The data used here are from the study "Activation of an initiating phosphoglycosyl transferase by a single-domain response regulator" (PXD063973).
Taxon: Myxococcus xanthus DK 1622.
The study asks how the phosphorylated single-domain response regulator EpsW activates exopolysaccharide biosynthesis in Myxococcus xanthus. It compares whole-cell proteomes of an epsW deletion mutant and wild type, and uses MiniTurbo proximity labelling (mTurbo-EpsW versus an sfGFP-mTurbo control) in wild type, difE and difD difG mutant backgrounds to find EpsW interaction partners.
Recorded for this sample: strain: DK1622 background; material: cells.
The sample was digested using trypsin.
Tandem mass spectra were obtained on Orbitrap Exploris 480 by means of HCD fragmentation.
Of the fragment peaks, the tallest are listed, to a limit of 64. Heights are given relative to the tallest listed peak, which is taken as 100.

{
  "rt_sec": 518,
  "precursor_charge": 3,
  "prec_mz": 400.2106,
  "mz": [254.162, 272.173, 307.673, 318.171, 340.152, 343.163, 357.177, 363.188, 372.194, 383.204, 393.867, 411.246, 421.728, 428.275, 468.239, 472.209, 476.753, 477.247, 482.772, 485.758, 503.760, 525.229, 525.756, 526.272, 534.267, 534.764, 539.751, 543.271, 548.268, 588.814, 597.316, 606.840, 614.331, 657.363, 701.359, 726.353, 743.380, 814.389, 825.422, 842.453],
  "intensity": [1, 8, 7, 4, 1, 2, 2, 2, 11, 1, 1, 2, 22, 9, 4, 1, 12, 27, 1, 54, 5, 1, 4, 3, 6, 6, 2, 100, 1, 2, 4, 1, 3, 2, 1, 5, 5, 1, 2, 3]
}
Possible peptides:
#1 LDQVEADRPR [0.99]
Mods: none
Elemental formula: C49H83N17O18
Calculated mass: 1197.6102 Da
Bonds covered: 7 of 9
Source protein: FHA domain/tetratricopeptide repeat protein (MXAN_5591, Q1D0U3)
Residues whose order the peaks leave open: A6-D7, P9-R10
What each peak is: y2 +PR 272.173; y3 +R 428.275; y5²⁺ +AD 307.673; y6 +E 743.380; y6²⁺ 372.194; y7 +V 842.453; y7²⁺ 421.728; y8²⁺ +Q 485.758; y9²⁺ +D 543.271; b3 +LDQ 357.177; y2-H2O 254.162; y3-NH3 411.246; y4-NH3 526.272; y5-NH3 597.316; y6-NH3 726.353; y6-H2O²⁺ 363.188; y7-NH3 825.422; y8-H2O²⁺ 476.753; y8-NH3²⁺ 477.247; y9-H2O²⁺ 534.267; y9-NH3²⁺ 534.764; b3-NH3 340.152; internal-DQV 343.163